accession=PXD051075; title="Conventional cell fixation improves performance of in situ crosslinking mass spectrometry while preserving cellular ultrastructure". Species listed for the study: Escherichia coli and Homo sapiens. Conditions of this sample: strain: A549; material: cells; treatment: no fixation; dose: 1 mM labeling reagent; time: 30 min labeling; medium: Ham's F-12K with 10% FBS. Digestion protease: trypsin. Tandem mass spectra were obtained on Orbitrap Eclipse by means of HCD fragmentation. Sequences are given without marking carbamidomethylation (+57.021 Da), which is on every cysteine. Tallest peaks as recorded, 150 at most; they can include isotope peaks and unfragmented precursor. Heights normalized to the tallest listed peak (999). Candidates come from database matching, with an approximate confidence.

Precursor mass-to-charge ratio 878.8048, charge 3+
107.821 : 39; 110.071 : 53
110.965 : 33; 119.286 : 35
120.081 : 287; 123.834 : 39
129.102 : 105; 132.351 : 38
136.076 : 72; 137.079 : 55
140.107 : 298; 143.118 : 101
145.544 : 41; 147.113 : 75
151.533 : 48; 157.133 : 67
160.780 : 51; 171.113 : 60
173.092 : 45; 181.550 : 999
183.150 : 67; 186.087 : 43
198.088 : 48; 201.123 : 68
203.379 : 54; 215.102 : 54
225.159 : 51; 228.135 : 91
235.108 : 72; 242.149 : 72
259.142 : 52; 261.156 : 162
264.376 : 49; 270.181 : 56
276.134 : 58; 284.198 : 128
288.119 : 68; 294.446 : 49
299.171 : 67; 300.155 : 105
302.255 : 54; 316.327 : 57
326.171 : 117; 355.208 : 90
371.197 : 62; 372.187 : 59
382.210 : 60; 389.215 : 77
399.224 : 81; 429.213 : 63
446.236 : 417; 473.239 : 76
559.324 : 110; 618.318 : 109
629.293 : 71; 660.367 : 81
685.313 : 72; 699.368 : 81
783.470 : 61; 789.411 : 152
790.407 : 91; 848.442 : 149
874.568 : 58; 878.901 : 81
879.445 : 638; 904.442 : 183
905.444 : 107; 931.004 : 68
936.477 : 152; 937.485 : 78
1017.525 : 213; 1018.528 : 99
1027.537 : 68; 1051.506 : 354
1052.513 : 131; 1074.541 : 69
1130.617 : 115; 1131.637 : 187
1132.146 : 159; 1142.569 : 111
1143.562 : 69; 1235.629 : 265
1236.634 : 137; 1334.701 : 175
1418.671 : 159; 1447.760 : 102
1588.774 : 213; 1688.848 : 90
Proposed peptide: GIPLDFSSSLGIIVK[Propionyl]DFETIGQNK - strong, 90%
Calculated monoisotopic mass: 2633.3952 Da | Share of listed intensity explained: 42% | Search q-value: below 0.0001 | Protein: Myoferlin (MYOF, Q9NZM1) | Organism: Homo sapiens
Peaks accounted for: [(120.081, "imm F"), (129.102, "y1-H2O"), (143.118, "a2"), (147.113, "y1"), (171.113, "b2"), (261.156, "y2"), (284.198, "internal LGI"), (299.171, "internal IGQ"), (326.171, "internal PLD"), (372.187, "y3-NH3"), (389.215, "y3"), (399.224, "internal VK[Propionyl]D"), (429.213, "y4-NH3"), (446.236, "y4"), (473.239, "internal PLDF"), (559.324, "y5"), (618.318, "y10^2+"), (660.367, "y6"), (789.411, "y7"), (904.442, "b9"), (905.444, "b9 isotope"), (936.477, "y8"), (937.485, "y8 isotope"), (1017.525, "b10"), (1018.528, "b10 isotope"), (1051.506, "y9"), (1052.513, "y9 isotope"), (1074.541, "b11"), (1235.629, "y10"), (1236.634, "y10 isotope"), (1334.701, "y11")]